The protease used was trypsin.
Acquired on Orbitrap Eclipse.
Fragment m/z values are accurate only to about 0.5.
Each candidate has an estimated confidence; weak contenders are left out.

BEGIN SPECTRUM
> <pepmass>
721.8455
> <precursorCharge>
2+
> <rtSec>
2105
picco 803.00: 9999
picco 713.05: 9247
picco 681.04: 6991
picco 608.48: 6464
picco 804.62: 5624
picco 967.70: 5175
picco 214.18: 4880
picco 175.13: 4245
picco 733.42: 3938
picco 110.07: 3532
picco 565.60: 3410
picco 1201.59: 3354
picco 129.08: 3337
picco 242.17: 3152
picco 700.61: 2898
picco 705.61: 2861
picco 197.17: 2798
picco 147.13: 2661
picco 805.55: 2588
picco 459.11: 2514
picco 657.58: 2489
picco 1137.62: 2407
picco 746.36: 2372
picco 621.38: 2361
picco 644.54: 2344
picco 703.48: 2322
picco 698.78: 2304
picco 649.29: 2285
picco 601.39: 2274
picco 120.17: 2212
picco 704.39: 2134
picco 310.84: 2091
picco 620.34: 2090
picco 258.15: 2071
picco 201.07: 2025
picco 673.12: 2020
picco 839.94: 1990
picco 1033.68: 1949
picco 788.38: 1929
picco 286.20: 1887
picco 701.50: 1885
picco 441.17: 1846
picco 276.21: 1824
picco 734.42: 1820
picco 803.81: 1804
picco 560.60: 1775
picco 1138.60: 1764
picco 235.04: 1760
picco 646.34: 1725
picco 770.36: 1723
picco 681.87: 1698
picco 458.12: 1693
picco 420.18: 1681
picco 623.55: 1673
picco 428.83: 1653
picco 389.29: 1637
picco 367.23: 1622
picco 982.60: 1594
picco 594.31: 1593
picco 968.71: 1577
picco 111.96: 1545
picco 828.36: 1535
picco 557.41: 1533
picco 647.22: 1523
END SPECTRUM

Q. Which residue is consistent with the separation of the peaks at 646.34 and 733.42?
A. Gap 87.08: serine (S), residue mass 87.03.

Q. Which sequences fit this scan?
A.
1. QISM(+15.99)YASGAELEK - 99%

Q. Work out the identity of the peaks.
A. 129.08 y1-H2O, 147.13 y1, 214.18 a2, 242.17 b2, 258.15 y2-H2O, 276.21 y2, 367.23 y7 2+, 389.29 y3, 601.39 y11 2+, 621.38 b5-H2O, 646.34 y6, 713.05 parent-H2O 2+, 733.42 y7, 734.42 y7 isotope, 804.62 y8, 805.55 y8 isotope, 967.70 y9, 968.71 y9 isotope, 1201.59 y11

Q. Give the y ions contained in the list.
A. y1, y2, y3, y6, y7, y8, y9 and y11.

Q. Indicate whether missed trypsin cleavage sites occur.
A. Zero missed sites.